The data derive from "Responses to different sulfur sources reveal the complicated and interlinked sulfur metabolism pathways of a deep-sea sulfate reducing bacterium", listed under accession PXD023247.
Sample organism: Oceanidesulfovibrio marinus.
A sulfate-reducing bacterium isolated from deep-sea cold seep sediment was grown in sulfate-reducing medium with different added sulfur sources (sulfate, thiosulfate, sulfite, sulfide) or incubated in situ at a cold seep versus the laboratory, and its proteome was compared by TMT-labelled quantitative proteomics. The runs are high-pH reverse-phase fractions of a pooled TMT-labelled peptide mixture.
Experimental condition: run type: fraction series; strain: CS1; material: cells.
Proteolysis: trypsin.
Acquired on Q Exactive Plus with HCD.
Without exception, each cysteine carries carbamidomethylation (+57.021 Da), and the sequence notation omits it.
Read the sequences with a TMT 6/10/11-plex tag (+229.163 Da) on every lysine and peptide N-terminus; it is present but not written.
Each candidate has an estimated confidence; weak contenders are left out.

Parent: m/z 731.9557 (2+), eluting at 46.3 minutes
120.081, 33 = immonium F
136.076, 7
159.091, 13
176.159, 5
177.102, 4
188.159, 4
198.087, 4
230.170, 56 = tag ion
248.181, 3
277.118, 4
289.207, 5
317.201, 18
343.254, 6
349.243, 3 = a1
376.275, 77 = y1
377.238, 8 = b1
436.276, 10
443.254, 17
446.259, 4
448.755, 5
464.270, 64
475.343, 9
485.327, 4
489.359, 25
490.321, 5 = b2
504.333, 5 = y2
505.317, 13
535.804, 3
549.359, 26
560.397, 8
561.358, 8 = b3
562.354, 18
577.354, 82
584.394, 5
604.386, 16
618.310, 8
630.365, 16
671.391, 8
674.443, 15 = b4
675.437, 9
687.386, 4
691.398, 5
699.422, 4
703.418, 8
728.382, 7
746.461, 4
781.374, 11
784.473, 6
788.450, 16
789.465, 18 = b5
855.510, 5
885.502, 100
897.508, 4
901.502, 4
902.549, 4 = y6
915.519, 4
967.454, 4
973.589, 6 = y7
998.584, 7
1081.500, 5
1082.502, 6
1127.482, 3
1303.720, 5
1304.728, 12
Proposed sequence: FLAIDAVQK (99%)
Theoretical neutral mass: 1461.8961 Da; Mass error: +0.5 ppm; Explained intensity: 27%; Bond coverage: 7 of 8; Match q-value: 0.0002; Protein match: Transketolase (tkt, A0A6P1ZK50); Position in protein: 16-24; Observed mass: 1461.897 Da; Order not fixed by the main ion series: A6-V7
Probable co-eluting peptide: SFIPPEWK, 2+, precursor 731.43. Ions: 464.270 (b2); 562.354 (y2); 577.354 (b3); 691.398 (y3); 788.450 (y4); 885.502 (y5); 998.584 (y6)